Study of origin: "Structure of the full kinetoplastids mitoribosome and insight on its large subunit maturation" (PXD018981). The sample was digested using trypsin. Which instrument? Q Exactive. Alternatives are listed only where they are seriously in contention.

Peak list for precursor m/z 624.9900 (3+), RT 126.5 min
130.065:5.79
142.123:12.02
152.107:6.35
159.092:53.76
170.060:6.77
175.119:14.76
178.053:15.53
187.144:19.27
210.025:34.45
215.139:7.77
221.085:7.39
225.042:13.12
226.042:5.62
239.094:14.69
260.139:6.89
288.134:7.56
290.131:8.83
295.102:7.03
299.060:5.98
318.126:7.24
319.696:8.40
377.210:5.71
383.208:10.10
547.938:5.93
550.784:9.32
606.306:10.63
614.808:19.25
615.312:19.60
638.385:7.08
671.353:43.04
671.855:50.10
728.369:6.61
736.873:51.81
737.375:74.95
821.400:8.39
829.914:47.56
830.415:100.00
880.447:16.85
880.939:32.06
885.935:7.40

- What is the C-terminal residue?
  Residue: arginine (R).

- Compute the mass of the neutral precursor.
  Taking the proton mass 1.00728 off the m/z and then multiplying by 3 gives 1871.948 Da.

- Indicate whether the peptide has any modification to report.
  None.

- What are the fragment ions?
  737.375 is y12++ iso1, 159.092 is imm. W, 736.873 is y12++, 671.855 is y11++ iso1, 829.914 is y13++, 671.353 is y11++, 615.312 is y10++ iso1, 187.144 is a2+, 614.808 is y10++, 880.447 is y14++, 175.119 is y1+, 606.306 is y10-NH3++, 383.208 is b3-H2O+, 550.784 is y9++, 290.131 is internal-WM-CO, 319.696 is y5++, 821.400 is y13-NH3++, 215.139 is b2+, 288.134 is internal-TW, 318.126 is internal-WM, 638.385 is y5+, 260.139 is internal-TW-CO, 728.369 is y12-NH3++, 377.210 is y6++

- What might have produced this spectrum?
  * LTWMIQAFEDRGHLR	firm, 99%

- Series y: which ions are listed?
  y1, y5, y6, y9, y10, y11, y12, y13 and y14.